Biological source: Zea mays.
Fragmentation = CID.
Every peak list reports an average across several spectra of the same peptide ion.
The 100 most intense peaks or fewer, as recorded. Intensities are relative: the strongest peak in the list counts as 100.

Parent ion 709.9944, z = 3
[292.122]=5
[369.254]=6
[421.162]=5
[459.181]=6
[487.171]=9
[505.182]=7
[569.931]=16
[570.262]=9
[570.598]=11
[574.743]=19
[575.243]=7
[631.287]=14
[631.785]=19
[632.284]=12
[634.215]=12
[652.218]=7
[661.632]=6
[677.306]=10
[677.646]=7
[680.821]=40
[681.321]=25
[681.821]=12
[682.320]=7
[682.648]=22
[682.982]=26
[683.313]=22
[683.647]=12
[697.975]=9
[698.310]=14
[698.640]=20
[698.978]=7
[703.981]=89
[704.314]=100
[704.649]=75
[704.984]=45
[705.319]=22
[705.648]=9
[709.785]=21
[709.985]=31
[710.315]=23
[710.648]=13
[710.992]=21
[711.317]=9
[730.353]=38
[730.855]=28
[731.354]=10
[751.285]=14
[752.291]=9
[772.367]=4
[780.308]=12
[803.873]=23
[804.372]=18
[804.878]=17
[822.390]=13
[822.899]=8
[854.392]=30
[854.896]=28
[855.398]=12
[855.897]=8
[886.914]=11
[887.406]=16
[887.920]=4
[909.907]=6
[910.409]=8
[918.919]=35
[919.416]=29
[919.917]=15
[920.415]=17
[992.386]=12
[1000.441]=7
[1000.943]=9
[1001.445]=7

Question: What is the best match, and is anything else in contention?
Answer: QYETM[+15.9949]VVLRPDMSEEER
Confidence in the match: confident, 99%

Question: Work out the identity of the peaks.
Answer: 292.12 is b2 | 369.25 is int(VLR) | 421.16 is b3 | 505.18 is b4-NH3 | 569.93 is y14+++ | 570.26 is y14+++ isotope | 570.60 is y14+++ 2nd isotope | 574.74 is y9++ | 575.24 is y9++ isotope | 631.29 is y10++ | 631.79 is y10++ isotope | 632.28 is y10++ 2nd isotope | 652.22 is b5-NH3 | 680.82 is y11++ | 681.32 is y11++ isotope | 681.82 is y11++ 2nd isotope | 682.32 is y11++ 3rd isotope | 703.98 is precursor-H2O+++ | 704.31 is b6-CH4SO | 705.32 is b6-CH4SO isotope | 709.99 is precursor+++ | 710.32 is precursor+++ isotope | 710.65 is precursor+++ 2nd isotope | 710.99 is precursor+++ 3rd isotope | 730.35 is y12++ | 730.86 is y12++ isotope | 731.35 is y12++ 2nd isotope | 751.29 is b6-NH3 | 752.29 is b6-NH3 isotope | 780.31 is y6 | 803.87 is y13++ | 804.37 is y13++ isotope | 804.88 is y13++ 2nd isotope | 822.39 is y14-CH4SO++ | 822.90 is y14-CH4SO++ isotope | 854.39 is y14++ | 854.90 is y14++ isotope | 855.40 is y14++ 2nd isotope | 855.90 is y14++ 3rd isotope | 886.91 is y15-CH4SO++ | 887.41 is y15-CH4SO++ isotope | 887.92 is y15-CH4SO++ 2nd isotope | 909.91 is y15-H2O++ | 910.41 is y15-NH3++ | 918.92 is y15++ | 919.42 is y15++ isotope | 919.92 is y15++ 2nd isotope | 920.42 is y15++ 3rd isotope | 992.39 is y8 | 1000.44 is y16++ | 1000.94 is y16++ isotope | 1001.45 is y16++ 2nd isotope